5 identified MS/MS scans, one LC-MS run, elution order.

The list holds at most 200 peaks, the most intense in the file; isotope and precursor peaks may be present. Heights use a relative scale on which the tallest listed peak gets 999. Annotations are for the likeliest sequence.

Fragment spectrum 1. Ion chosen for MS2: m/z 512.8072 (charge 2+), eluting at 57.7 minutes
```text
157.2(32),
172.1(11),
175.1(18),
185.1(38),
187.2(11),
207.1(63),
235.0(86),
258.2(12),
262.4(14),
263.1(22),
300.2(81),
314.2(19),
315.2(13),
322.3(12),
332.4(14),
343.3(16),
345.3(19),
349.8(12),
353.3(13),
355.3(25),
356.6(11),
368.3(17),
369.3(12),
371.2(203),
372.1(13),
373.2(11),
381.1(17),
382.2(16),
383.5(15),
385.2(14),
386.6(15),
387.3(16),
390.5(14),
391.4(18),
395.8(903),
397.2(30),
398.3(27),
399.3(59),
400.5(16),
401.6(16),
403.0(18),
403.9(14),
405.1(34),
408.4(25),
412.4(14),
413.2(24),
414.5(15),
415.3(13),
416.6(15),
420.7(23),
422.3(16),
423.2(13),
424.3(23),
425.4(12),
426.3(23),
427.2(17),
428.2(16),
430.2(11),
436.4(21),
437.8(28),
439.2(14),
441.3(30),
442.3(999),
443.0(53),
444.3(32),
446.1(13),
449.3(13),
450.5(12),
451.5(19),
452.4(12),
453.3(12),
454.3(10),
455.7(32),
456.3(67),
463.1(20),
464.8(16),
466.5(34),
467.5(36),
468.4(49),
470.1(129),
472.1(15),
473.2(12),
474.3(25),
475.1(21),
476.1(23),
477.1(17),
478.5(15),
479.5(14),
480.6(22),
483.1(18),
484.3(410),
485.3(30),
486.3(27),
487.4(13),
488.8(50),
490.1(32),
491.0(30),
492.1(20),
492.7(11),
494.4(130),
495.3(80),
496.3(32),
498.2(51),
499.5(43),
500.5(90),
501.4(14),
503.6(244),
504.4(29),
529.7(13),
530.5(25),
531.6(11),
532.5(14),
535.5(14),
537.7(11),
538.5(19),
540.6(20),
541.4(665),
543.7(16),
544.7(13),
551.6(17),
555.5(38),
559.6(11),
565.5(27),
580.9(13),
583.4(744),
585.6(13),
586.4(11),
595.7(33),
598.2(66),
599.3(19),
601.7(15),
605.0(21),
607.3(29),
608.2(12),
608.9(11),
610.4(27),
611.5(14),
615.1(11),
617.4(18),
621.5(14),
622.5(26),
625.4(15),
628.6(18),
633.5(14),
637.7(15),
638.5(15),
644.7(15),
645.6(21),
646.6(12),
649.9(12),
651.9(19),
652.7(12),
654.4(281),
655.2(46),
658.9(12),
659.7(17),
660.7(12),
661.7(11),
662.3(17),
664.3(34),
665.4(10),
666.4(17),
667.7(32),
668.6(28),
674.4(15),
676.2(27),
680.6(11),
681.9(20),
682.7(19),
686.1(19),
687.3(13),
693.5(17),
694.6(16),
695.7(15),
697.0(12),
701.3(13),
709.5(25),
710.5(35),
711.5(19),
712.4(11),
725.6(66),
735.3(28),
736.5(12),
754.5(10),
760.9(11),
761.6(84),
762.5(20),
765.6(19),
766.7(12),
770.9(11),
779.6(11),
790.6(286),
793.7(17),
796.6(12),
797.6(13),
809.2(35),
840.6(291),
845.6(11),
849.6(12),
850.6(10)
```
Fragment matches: 442.3 (y4), 541.4 (y5 +V), 654.4 (y6 +L), 725.6 (y7 +A), 840.6 (y8 +D), 185.1 (b2 +AI), 300.2 (b3 +D), 371.2 (b4 +A), 484.3 (b5 +L), 583.4 (b6 +V), 424.3 (y4-H2O), 372.1 (b4+i), 485.3 (b5+i)
First choice: AIDALVPIGR
How sure: 85%
Lower-ranked matches: none in contention
Bonds covered: 5 of 9
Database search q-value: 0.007
Residues whose order the peaks leave open: A1-I2, P7-R10

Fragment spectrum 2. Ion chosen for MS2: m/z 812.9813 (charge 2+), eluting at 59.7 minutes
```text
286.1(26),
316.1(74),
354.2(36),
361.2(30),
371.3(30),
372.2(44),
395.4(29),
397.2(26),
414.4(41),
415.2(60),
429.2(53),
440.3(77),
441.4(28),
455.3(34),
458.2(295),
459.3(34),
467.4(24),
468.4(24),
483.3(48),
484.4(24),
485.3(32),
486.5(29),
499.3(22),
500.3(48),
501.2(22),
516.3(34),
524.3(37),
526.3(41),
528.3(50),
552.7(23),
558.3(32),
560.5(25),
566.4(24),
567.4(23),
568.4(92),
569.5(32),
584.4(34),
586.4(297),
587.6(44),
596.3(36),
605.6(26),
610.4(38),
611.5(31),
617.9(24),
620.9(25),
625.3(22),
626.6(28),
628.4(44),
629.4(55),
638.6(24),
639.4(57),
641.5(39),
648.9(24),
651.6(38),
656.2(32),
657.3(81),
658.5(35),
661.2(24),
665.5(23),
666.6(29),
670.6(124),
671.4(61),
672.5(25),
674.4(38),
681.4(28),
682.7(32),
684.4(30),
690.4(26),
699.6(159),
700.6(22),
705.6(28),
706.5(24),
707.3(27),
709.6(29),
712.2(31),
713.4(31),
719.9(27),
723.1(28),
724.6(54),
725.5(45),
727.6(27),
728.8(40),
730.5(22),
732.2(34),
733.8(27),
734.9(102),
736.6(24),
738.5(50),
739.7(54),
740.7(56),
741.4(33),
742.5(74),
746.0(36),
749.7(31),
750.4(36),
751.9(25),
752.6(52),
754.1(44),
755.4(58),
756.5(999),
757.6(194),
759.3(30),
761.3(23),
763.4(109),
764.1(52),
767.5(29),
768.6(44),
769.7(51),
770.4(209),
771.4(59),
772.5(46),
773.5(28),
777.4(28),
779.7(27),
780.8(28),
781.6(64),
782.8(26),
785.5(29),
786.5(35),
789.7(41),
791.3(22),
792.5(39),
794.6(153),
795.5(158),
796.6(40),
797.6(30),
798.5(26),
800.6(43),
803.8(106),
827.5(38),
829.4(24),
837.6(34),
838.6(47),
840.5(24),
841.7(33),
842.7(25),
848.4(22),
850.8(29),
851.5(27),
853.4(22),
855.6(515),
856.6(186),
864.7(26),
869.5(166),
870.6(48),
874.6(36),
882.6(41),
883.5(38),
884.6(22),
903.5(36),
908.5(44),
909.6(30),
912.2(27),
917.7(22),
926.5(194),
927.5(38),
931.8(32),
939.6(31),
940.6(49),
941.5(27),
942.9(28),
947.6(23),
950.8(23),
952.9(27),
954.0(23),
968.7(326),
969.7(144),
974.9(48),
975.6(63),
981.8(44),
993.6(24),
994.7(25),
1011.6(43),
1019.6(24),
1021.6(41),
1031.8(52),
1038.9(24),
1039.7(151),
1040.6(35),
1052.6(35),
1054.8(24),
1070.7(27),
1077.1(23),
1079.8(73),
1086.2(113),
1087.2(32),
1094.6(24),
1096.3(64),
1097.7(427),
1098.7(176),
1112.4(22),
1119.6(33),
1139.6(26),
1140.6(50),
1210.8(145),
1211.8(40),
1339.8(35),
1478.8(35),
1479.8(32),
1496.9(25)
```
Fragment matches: 361.2 (y3 +TLK), 458.2 (y4 +P), 586.4 (y5 +K), 699.6 (y6 +L), 756.5 (y7 +G), 855.6 (y8 +V), 968.7 (y9 +I), 1097.7 (y10 +E), 1210.8 (y11 +I), 1339.8 (y12 +E), 670.6 (y12(2+)), 734.9 (y13(2+) +E), 763.4 (y14(2+) +G), 286.1 (b3 +VGE), 415.2 (b4 +E), 528.3 (b5 +I), 657.3 (b6 +E), 770.4 (b7 +I), 869.5 (b8 +V), 926.5 (b9 +G), 1039.7 (b10 +L), 1478.8 (b14), 440.3 (y4-H2O), 568.4 (y5-H2O), 738.5 (y7-H2O), 837.6 (y8-H2O), 397.2 (b4-H2O), 851.5 (b8-H2O), 908.5 (b9-H2O), 1021.6 (b10-H2O), 500.3 (a5), 803.8 (precursor-H2O(2+)), 459.3 (y4+i), 569.5 (y5-H2O+i), 587.6 (y5+i), 700.6 (y6+i), 757.6 (y7+i), 771.4 (b7+i), 856.6 (y8+i), 870.6 (b8+i), 909.6 (b9-H2O+i), 927.5 (b9+i), 969.7 (y9+i), 1040.6 (b10+i), 1098.7 (y10+i), 1211.8 (y11+i), 1479.8 (b14+i)
First choice: VGEEIEIVGLKPTLK
How sure: 99%
Lower-ranked matches: none in contention
Bonds covered: 13 of 14
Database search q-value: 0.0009
Residues whose order the peaks leave open: T13-L14

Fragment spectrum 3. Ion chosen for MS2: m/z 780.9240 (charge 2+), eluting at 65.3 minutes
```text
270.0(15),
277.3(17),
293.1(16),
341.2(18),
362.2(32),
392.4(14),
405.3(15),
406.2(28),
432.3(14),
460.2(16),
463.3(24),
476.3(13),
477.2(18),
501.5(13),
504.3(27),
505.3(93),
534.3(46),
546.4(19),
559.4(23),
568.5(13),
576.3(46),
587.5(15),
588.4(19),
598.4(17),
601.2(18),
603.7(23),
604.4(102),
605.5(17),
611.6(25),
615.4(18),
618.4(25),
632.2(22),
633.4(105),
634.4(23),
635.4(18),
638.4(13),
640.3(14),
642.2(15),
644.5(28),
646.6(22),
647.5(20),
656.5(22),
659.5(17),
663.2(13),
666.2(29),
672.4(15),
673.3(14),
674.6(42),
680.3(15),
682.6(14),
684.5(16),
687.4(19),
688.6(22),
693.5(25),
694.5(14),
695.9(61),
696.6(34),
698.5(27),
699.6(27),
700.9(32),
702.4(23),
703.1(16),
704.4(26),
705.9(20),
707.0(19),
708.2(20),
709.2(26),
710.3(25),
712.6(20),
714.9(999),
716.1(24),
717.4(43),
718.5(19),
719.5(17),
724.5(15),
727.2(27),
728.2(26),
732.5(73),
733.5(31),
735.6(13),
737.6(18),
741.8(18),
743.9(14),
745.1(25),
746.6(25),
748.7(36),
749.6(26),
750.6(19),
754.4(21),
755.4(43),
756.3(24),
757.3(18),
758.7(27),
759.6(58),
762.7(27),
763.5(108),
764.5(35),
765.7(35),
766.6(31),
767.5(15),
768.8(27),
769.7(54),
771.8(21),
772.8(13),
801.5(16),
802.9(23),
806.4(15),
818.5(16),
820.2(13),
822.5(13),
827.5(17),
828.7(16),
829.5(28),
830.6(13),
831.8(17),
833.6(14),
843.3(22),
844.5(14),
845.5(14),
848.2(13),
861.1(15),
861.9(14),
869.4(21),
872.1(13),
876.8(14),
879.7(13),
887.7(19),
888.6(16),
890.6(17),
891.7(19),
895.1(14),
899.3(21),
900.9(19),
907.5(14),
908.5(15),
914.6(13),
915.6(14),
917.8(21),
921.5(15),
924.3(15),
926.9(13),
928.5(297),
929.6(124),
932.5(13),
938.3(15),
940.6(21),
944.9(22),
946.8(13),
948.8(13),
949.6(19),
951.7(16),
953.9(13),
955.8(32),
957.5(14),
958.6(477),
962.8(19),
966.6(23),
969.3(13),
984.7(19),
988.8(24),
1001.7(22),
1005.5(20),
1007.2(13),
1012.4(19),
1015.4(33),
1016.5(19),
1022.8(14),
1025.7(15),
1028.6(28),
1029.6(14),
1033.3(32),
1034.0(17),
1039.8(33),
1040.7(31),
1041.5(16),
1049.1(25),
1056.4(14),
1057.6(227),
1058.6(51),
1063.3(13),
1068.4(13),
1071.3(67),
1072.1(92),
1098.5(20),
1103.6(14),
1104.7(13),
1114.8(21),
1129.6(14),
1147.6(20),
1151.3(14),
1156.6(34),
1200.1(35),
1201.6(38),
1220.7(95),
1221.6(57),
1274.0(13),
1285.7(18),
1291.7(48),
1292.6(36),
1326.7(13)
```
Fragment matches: 362.2 (y4), 928.5 (y9), 1057.6 (y10 +E), 1220.7 (y11 +Y), 1291.7 (y12 +A), 504.3 (b5), 633.4 (b6 +E), 829.5 (b8 +PV), 634.4 (b6+i), 830.6 (b8+i), 929.6 (y9+i), 1221.6 (y11+i), 1292.6 (y12+i)
First choice: AVVAYEPVWAIGTGK
How sure: 99%
Lower-ranked matches: none in contention
Bonds covered: 6 of 14
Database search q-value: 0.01
Residues whose order the peaks leave open: A1-V3, P7-V8, W9-I11, G12-K15

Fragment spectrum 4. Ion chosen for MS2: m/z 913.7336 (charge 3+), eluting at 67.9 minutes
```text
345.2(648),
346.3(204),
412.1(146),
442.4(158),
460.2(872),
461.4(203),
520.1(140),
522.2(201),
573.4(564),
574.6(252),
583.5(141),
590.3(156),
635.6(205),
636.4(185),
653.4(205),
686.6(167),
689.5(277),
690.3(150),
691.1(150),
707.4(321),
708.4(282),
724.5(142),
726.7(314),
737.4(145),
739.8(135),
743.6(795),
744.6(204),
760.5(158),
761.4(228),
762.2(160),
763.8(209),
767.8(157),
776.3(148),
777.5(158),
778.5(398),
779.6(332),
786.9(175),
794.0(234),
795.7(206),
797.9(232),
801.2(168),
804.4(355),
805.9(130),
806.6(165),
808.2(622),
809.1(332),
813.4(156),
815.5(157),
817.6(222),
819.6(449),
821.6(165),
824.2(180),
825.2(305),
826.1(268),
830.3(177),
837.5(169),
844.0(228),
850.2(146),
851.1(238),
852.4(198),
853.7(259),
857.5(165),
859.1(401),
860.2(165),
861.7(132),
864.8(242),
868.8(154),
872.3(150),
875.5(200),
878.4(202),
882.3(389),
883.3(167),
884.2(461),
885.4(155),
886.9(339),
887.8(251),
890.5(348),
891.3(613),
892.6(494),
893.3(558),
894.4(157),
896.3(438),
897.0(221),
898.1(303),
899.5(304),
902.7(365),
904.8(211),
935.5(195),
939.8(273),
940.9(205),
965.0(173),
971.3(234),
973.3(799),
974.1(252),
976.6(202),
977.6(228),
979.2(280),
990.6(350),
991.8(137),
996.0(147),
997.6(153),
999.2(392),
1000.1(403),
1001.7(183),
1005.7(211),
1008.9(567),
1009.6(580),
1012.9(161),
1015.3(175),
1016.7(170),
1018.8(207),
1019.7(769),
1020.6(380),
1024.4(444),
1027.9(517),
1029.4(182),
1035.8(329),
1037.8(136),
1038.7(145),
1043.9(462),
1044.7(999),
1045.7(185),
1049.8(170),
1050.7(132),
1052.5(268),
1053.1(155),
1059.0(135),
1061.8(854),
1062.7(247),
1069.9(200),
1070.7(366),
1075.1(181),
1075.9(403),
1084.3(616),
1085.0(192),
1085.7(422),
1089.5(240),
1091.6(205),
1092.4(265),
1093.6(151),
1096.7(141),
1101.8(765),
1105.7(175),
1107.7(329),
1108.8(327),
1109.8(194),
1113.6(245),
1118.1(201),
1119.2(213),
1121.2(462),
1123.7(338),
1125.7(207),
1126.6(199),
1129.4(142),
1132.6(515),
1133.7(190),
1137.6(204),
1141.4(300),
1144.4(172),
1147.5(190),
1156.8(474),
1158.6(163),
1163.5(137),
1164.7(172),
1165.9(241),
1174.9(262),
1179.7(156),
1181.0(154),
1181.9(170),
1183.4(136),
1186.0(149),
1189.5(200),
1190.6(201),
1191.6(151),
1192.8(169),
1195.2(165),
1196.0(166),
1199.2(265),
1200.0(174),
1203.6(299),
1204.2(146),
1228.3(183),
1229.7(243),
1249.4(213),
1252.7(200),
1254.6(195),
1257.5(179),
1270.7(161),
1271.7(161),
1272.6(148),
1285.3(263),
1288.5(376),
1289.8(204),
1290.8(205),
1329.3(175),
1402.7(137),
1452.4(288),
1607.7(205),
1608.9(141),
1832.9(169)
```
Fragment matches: 345.2 (y3 +PTK), 460.2 (y4 +D), 573.4 (y5 +L), 743.6 (y7 +GI), 890.5 (y8 +M[+15.9949]), 1019.7 (y9 +E), 1132.6 (y10 +I), 726.7 (y13(2+) +GDM[+15.9949]), 808.2 (y14(2+) +Y), 973.3 (y17(2+) +NDT), 1008.9 (y18(2+) +A), 1043.9 (y19(2+) +A), 1024.4 (b10), 1288.5 (b12 +TY), 1607.7 (b15 +GDM[+15.9949]), 804.4 (b15(2+)), 999.2 (b18(2+) +IEM[+15.9949]), 1027.9 (b19(2+) +G), 1084.3 (b20(2+) +I), 461.4 (y4+i), 574.6 (y5+i), 744.6 (y7+i), 1020.6 (y9+i), 1133.7 (y10+i)
First choice: GNYGFNAANDTYGDM[+15.9949]IEM[+15.9949]GILDPTK
How sure: 99%
Lower-ranked matches: none in contention
Bonds covered: 14 of 24
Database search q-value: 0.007
Residues whose order the peaks leave open: G1-N6, N9-D10, G13-M15, P23-K25

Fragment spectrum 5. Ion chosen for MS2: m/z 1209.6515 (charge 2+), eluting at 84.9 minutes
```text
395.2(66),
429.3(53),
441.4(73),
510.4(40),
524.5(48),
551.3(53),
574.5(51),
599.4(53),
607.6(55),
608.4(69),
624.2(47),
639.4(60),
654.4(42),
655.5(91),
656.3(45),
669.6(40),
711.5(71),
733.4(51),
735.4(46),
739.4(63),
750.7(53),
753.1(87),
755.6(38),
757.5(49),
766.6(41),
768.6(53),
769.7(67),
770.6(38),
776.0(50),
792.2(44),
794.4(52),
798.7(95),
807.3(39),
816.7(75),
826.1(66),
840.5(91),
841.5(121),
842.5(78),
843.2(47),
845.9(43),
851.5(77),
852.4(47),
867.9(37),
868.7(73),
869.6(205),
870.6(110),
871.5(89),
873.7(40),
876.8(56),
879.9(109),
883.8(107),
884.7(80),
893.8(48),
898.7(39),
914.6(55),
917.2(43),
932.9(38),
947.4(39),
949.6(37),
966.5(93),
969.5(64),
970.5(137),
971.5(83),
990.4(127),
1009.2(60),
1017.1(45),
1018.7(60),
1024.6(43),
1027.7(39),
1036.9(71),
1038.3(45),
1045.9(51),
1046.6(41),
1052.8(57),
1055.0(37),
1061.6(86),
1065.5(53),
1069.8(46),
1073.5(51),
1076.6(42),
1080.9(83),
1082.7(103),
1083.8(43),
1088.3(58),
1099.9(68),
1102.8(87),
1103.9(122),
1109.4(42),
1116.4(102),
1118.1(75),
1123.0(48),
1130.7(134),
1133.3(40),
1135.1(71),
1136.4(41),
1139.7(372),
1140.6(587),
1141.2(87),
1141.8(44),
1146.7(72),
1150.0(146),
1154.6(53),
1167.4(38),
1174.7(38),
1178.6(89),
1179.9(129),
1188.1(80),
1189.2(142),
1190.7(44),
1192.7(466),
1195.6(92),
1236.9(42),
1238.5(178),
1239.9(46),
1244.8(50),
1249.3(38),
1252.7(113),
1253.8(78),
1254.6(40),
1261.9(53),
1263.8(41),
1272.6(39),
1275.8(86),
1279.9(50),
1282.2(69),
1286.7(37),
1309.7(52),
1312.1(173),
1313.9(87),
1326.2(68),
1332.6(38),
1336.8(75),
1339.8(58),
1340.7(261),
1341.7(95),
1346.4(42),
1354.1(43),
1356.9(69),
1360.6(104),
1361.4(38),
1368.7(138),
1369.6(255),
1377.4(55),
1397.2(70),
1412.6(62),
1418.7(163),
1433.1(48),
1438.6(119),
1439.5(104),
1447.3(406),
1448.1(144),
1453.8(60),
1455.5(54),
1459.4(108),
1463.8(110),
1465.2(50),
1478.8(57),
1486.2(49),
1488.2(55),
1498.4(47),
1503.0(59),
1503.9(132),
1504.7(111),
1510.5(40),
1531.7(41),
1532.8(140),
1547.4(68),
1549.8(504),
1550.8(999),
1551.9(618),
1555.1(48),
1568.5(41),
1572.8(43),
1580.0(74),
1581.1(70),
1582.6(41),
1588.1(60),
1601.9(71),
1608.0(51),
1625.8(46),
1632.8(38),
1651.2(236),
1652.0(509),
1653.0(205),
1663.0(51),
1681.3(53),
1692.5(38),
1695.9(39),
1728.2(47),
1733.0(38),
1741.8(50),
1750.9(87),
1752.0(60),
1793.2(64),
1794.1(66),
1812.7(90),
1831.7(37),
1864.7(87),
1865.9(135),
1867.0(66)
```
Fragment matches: 395.2 (y3 +M[+15.9949]TK), 551.3 (y5 +GV), 608.4 (y6 +G), 739.4 (y7 +M), 840.5 (y8 +T), 969.5 (y9 +E), 1082.7 (y10 +I), 1139.7 (y11 +G), 1252.7 (y12 +L), 1339.8 (y13 +S), 1549.8 (y15 +PL), 1651.2 (y16 +T), 1102.8 (y21(2+)), 441.4 (b4), 669.6 (b6 +LD), 768.6 (b7 +V), 869.6 (b8 +T), 966.5 (b9 +P), 1279.9 (b12 +LSL), 1336.8 (b13 +G), 1532.8 (y15-NH3), 851.5 (b8-H2O), 1061.6 (b10-H2O), 1261.9 (b12-H2O), 841.5 (a8), 852.4 (b8-H2O+i), 870.6 (b8+i), 1083.8 (y10+i), 1253.8 (y12+i)
First choice: DVLLLDVTPLSLGIETMGGVM[+15.9949]TK
How sure: 95%
Lower-ranked matches: none in contention
Bonds covered: 16 of 22
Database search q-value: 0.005
Residues whose order the peaks leave open: D1-V2, L5-D6, G19-V20, M21-K23

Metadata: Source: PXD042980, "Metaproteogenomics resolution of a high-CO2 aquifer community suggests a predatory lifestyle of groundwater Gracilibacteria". Metaproteogenomics of a high-CO2 cold-water geyser groundwater community enriched in Gracilibacteria, sampled over a 12-day time series. Groundwater was sequentially filtered onto 0.2-µm and 0.1-µm filters; metaproteomes were measured for a time series of 0.2-µm filters, pooled size fractions and a bulk 0.1-µm filter to infer Gracilibacteria lifestyle from expressed proteins. Filter protein extraction (SDS, sonication, TCA precipitation), SDS-PAGE with ten gel slices per lane, in-gel trypsin digestion; C18 nanoLC (82 min gradient) on LTQ Orbitrap Elite, CID top 20 DDA. Sample details: organism: groundwater microbial community; material: filtered groundwater biomass; setting: high-CO2 cold-water geyser groundwater; extract: SDS protein extract, in-gel tryptic digest. The proteins underwent trypsin digestion. Mass spectrometer: LTQ Orbitrap Elite. Fragmentation method: CID. Fragment m/z values are accurate only to about 0.5.